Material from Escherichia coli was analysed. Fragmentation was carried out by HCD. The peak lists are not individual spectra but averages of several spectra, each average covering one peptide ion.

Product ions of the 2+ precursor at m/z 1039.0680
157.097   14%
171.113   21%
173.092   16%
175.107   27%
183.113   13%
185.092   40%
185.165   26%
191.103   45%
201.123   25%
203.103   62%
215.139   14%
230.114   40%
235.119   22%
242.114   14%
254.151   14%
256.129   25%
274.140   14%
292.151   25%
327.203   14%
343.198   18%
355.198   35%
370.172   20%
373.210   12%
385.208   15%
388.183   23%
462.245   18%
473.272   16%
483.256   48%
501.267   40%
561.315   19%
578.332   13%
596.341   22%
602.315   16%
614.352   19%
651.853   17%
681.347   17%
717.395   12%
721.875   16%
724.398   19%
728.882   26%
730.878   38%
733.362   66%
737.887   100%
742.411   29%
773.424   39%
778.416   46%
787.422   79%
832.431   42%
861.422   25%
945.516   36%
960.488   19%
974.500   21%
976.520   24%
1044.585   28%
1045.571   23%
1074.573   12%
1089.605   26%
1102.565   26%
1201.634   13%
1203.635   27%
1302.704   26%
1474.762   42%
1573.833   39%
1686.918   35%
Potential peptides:
1. IGTTGAIQPHINVGDVLVTTA | 99%
Modifications: none; Intensity explained: 65%; Source protein: Uridine phosphorylase (udp, P12758); Residues: 92-112; Taxon: Escherichia coli; Stretches of unproven order: I1-G2, G5-A6, P9-H10, N12-V13, G14-D15, T20-A21
Identified fragments: b15++ 737.887; b16++ 787.422; internal TT 203.103; b6-H2O 483.256; b16-H2O++ 778.416; y2 191.103; b15 1474.762; internal TGA 230.114; b6 501.267; internal TT-H2O 185.092; b16 1573.833; b17 1686.918; b4-H2O 355.198; b8 742.411; internal TT-CO 175.107; b13 1302.704; b15-H2O++ 728.882; b11 1089.605; y3 292.151; internal VT 201.123; b10 976.520; internal PH 235.119; b7-H2O 596.341; b2 171.113; b7 614.352; internal PHINV 561.315; b8-H2O 724.398; internal PHIN 462.245; internal TGAI 343.198; y2-H2O 173.092; a6 473.272; internal GDVL 385.208; b3-H2O 254.151; internal INV 327.203; y3-H2O 274.140; internal VG 157.097; internal VT-H2O 183.113; b4 373.210